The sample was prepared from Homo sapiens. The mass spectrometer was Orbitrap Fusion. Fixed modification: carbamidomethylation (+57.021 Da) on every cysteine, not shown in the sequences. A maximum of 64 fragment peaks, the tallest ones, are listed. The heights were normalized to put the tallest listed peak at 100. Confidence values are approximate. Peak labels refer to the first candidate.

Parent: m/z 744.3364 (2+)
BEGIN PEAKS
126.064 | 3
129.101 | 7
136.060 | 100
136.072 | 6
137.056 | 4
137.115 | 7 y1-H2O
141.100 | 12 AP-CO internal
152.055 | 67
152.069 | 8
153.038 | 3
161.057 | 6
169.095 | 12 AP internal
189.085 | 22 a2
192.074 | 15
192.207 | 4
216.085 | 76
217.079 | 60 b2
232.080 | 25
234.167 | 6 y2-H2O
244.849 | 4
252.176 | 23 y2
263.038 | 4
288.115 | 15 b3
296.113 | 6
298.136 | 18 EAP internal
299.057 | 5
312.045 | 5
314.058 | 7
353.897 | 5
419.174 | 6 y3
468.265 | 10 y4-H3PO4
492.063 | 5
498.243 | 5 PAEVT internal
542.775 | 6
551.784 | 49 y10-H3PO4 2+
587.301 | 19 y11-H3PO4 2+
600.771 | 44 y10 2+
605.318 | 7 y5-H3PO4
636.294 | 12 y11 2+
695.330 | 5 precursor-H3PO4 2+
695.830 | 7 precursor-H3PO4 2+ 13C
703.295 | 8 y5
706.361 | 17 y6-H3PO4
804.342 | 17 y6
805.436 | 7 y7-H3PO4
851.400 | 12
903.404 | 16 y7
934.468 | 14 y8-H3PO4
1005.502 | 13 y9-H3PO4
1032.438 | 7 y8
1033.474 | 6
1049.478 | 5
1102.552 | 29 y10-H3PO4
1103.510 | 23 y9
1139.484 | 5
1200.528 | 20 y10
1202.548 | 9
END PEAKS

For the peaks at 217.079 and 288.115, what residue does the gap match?
The spacing comes out at 71.036. That corresponds to alanine (A), residue mass 71.037.

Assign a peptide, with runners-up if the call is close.
  SEAPAEVTHFS[+79.9663]PK[+8.0142]	0.99

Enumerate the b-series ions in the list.
b2 and b3.

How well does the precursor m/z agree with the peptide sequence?
Computed m/z 744.3365, giving -0.2 ppm error.

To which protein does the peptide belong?
Tetratricopeptide repeat protein 33 (TTC33, Q6PID6), residues 187 to 199.